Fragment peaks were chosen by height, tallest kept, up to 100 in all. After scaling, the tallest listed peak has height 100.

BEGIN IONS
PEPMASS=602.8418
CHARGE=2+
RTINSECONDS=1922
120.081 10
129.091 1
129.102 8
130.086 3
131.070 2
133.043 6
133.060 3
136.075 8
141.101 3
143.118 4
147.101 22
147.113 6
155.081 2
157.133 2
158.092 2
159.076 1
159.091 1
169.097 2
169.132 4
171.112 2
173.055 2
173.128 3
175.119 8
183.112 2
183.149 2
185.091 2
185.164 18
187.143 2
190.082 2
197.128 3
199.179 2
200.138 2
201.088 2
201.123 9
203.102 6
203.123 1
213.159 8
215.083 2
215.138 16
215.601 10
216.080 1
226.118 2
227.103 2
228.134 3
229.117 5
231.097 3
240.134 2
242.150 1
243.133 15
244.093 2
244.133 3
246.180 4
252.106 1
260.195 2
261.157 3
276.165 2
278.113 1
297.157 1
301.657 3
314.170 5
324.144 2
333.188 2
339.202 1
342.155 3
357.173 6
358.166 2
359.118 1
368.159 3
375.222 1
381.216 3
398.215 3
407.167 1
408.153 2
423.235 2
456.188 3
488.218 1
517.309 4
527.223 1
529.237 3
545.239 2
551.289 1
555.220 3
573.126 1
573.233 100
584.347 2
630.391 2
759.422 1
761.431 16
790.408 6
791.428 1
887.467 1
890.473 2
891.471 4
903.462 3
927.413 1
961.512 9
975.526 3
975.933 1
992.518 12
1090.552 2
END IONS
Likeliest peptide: VITTC[Carbamidomethyl]LALGTR
Assignment confidence: fairly high, 90%
Elemental formula: C51H93N15O16S
Bond coverage: 7 of 10
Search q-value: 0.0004
Neutral mass: 1203.669 Da
Cleavage: one end was not made by the enzyme
Order not shown by the fragments: V1-I2, T4-C5, A7-L8
Assigned peaks:
ion	m/z
imm C(cam)	133.043
y1-NH3	158.092
y1	175.119
a2	185.164
b2	213.159
y2	276.165
y3	333.188
y5	517.309
y6	630.391
y8	891.471
y9	992.518

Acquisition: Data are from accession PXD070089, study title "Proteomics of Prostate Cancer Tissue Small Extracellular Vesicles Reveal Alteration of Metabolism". Sample origin: Mus musculus. sEVs isolated by ultracentrifugation with an iodixanol cushion; urea lysis, reduction and alkylation, acetone precipitation, trypsin digestion, C18 desalting; label-free LC-MS/MS on a Q Exactive HF. Sample conditions: material: prostate tissue small extracellular vesicles; extract: ultracentrifugation with iodixanol density cushion. Enzyme used for proteolysis: trypsin. The instrument was Q Exactive HF, and the fragmentation method was HCD.